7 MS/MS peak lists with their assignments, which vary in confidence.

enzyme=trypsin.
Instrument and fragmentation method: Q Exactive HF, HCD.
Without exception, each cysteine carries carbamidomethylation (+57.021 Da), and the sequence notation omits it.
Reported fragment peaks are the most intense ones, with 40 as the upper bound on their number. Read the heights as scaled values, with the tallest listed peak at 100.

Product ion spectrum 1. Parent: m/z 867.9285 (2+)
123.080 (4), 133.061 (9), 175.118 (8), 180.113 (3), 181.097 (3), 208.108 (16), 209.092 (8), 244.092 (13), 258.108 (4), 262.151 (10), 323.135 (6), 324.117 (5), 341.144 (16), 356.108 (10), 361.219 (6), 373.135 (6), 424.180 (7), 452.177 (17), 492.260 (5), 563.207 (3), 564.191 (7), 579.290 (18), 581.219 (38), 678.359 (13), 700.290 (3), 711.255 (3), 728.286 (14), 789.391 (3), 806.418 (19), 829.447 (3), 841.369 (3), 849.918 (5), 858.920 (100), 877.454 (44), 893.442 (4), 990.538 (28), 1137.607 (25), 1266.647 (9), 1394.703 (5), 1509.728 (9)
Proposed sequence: QPDQEFLAQVSMVSR (99%)
Precursor mass error: +1.0 ppm
Intensity explained: 88%
Cleavages seen: 13 of 14
Measured neutral mass: 1733.842 Da
Ion assignments: y1 (175.118) | y2 (262.151) | y3 (361.219) | y4 (492.260) | y5 (579.290) | y6 (678.359) | y7 (806.418) | y8 (877.454) | y9 (990.538) | y10 (1137.607) | y11 (1266.647) | y12 (1394.703) | y13 (1509.728) | b3 (341.144) | y7-NH3 (789.391) | b2-H2O (208.108) | b2-NH3 (209.092) | b3-H2O (323.135) | b3-NH3 (324.117) | b4-NH3 (452.177) | b5-NH3 (581.219) | b6-NH3 (728.286) | b7-NH3 (841.369) | parent-H2O²⁺ (858.920) | internal-DQ (244.092) | internal-QE (258.108) | internal-DQE (373.135)

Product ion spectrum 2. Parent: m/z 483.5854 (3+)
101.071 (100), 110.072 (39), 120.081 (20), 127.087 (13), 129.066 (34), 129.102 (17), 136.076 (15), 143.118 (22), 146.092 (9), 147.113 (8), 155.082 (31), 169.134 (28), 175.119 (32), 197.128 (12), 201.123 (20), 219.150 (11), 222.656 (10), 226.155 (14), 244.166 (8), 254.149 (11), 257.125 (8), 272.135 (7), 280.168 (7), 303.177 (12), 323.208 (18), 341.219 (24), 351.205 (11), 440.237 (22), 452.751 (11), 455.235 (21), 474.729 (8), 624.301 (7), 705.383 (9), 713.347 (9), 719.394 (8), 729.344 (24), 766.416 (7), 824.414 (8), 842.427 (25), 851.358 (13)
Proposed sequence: unidentified
Measured neutral mass: 1447.734 Da

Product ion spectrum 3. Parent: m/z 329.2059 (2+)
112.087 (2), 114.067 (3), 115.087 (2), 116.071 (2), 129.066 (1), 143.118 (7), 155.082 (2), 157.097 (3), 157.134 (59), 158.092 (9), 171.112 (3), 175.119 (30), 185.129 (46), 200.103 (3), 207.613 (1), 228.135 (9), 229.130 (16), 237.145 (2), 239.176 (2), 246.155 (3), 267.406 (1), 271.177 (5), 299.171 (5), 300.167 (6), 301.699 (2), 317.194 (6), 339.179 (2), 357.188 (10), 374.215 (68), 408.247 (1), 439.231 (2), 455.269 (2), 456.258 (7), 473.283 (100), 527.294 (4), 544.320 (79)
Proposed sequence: IAVGAAR (95%)
Precursor mass error: +0.4 ppm
Intensity explained: 95%
Cleavages seen: 6 of 6
Measured neutral mass: 656.397 Da
Ion assignments: y1 (175.119) | y2 (246.155) | y3 (317.194) | y4 (374.215) | y5 (473.283) | y5²⁺ (237.145) | y6 (544.320) | b2 (185.129) | y1-NH3 (158.092) | y2-NH3 (229.130) | y3-NH3 (300.167) | y4-NH3 (357.188) | y5-NH3 (456.258) | y6-NH3 (527.294) | a2 (157.134) | internal-GA (129.066) | internal-AV-CO (143.118) | internal-VG (157.097) | internal-AV (171.112) | internal-GAA (200.103) | internal-AVG (228.135) | internal-AVGA (299.171) | imm(R-NH3) (112.087)

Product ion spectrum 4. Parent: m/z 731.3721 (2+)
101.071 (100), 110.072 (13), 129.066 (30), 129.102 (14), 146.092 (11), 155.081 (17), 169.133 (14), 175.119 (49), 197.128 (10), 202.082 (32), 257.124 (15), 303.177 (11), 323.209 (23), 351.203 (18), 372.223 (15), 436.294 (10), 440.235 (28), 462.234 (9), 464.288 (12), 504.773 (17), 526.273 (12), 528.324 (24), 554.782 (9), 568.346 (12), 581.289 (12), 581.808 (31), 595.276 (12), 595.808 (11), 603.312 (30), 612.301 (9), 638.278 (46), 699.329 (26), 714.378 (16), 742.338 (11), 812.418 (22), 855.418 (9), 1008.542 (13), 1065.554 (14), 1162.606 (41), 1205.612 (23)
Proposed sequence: no confident match
Measured neutral mass: 1460.730 Da

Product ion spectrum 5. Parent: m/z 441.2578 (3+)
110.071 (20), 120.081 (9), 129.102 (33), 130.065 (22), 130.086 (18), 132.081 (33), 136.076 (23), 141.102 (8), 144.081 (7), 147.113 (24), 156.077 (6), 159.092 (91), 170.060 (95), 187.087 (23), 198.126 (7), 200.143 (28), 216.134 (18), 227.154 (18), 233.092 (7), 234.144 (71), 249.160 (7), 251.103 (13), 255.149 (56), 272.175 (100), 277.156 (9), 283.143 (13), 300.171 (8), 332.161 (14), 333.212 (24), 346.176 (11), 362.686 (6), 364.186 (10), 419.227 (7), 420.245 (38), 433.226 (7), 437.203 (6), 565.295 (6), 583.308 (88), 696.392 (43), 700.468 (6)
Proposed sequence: none found
Measured neutral mass: 1320.752 Da

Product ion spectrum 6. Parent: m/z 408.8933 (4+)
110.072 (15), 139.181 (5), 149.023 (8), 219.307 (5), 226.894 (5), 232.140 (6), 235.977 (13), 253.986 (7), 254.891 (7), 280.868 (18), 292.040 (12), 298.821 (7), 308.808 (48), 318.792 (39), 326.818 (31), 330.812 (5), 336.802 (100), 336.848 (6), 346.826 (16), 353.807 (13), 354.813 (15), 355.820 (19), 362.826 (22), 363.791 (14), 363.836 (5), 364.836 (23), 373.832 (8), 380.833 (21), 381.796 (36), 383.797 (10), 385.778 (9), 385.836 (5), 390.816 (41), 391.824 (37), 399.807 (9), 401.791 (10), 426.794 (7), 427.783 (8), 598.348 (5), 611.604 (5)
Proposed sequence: no reliable match
Measured neutral mass: 1631.544 Da

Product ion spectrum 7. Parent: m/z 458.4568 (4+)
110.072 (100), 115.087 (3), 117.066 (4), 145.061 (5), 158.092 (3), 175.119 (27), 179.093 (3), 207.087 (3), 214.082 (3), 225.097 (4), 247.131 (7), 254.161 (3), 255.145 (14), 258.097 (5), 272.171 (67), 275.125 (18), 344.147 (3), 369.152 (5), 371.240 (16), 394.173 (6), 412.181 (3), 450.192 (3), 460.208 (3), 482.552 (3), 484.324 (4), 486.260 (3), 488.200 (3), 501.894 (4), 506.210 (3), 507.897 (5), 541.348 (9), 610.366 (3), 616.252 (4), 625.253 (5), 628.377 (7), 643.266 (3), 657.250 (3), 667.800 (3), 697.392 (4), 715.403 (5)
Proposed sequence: unidentified
Measured neutral mass: 1829.798 Da